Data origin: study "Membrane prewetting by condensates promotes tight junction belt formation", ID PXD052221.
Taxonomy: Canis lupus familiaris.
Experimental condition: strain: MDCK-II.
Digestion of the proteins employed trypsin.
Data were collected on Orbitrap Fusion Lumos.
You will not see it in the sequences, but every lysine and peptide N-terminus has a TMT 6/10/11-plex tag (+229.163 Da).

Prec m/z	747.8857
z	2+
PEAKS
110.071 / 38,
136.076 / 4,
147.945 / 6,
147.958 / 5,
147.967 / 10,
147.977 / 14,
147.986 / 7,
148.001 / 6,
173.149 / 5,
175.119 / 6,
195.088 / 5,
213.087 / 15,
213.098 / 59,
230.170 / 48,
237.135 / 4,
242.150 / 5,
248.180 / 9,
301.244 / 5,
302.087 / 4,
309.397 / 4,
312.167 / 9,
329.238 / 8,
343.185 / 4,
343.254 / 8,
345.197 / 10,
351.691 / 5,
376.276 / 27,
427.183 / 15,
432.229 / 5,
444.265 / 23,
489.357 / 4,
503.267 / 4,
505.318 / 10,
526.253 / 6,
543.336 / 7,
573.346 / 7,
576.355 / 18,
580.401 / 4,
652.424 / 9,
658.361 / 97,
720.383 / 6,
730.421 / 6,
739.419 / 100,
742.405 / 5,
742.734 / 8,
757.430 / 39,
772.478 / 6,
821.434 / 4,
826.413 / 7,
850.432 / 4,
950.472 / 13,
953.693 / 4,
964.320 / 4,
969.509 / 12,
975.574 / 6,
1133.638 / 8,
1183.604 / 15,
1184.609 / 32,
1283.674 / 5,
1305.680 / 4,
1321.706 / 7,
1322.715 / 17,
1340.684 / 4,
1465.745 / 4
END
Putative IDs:
1) VDVDVPDVDVHG, probability 0.99
Mods: only the fixed ones | Chemical formula: C62[13C]4H104N15[15N]O23 | Calculated monoisotopic mass: 1493.7565 Da | Share of listed intensity explained: 59% | Cleavages seen: 8 of 11 | Measured neutral mass: 1493.757 Da | Residues whose order the peaks leave open: P6-D7, V8-D9, H11-G12
Fragment ions: 739.419 = b5-H2O; 658.361 = b4; 213.098 = y2; 230.170 = intact tag; 757.430 = b5; 110.071 = imm H; 444.265 = b2; 213.087 = internal PD; 427.183 = internal DVPD; 1183.604 = b9; 969.509 = b7; 312.167 = y3; 329.238 = b1; 543.336 = b3; 526.253 = internal PDVDV; 301.244 = a1; 195.088 = y2-H2O; 237.135 = internal VH